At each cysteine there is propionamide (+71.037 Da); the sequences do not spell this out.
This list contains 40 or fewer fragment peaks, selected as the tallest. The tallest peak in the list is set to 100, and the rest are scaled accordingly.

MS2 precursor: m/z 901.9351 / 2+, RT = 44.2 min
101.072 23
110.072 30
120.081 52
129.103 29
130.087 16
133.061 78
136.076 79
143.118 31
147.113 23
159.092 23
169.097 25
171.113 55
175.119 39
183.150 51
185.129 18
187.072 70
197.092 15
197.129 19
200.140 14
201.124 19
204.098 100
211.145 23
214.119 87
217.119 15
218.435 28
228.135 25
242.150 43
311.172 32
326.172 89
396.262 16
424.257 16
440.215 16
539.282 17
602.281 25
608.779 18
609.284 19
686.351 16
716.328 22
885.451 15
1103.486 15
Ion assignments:
imm(F) 120.081
y1 133.061
y2-NH3 187.072
b2-NH3 197.092
y2 204.098
b2 214.119
internal GLA 242.150
b3 311.172
internal PID 326.172
a4 396.262
b4 424.257
internal NPID 440.215
b5 539.282
internal PIDFE 602.281
b6 686.351
internal PIDFEN 716.328
Best match: VNPIDFENSEGNLGLAN
Conf.: strong
PTMs: none | Chemical formula: C77H119N21O29 | Error: +4.1 ppm | Matched intensity: 52% | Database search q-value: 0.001 | Precursor neutral mass: 1801.856 Da | Cleavage: one end was not made by the enzyme | Stretches of unproven order: V1-N2, E7-L15

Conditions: The peptides come from proteins digested with trypsin. Measured on Q Exactive.